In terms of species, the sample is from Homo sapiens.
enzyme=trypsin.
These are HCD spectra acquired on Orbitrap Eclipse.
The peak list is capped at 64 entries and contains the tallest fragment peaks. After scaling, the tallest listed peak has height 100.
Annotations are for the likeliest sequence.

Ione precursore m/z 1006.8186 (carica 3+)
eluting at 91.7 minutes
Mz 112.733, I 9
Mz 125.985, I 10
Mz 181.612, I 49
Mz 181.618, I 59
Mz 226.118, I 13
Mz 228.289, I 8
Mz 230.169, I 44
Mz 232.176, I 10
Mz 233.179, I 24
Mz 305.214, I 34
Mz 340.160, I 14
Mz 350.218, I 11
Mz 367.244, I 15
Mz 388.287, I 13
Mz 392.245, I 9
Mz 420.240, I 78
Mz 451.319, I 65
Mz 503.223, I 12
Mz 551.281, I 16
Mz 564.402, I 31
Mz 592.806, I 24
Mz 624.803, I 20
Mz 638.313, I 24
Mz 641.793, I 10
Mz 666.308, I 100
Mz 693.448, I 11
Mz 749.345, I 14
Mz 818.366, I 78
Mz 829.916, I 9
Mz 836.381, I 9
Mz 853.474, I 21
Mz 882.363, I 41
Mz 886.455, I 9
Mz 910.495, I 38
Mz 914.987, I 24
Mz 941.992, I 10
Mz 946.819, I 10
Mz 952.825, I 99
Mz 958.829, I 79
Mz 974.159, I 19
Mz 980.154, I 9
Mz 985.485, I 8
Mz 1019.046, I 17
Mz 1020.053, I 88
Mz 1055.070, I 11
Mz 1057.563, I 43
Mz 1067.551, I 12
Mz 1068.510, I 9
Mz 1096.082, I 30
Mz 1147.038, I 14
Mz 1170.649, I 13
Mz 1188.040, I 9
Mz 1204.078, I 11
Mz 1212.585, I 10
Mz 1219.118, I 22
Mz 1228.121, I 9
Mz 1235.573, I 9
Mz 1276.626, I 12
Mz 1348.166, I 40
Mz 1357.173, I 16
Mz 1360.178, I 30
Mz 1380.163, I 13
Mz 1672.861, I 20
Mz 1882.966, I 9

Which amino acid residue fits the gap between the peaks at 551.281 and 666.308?
Between the peaks lies a gap of 115.027, matching aspartate (D), for which the residue mass is 115.027.

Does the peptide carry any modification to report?
The answer is yes: a TMTpro tag on the N-terminus, oxidation on M4, phosphorylation on S5, carbamidomethylation on C16 and a TMTpro tag on K19.

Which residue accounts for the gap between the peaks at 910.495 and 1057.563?
That is a gap of 147.068, so it matches phenylalanine (F) (residue mass 147.068).

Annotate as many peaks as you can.
451.32 y1; 564.40 y2; 693.45 y3; 853.47 y4; 910.50 y5; 1057.56 y6; 1170.65 y7; 1672.86 y11; 914.99 y12²⁺; 1020.05 y14²⁺; 420.24 b1; 551.28 b2; 666.31 b3; 749.35 b4-CH4SO; 882.36 b5-H3PO4; 624.80 b8-H3PO4²⁺; 1235.57 b18-H3PO4²⁺; 392.25 a1; 638.31 a3; 974.16 prec-H3PO4³⁺; 985.49 prec-CH4SO³⁺; 226.12 internal PQ; 340.16 internal PQN; 367.24 internal PLR; 503.22 internal PQNY; 305.21 intact tag

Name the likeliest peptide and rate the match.
[+304.2071]-DMDM[+15.9949]S[+79.9663]PLRPQNYLFGC[+57.0215]ELK[+304.2071], 0.99

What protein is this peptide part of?
Nucleophosmin (NPM1, P06748), residues 6 to 24.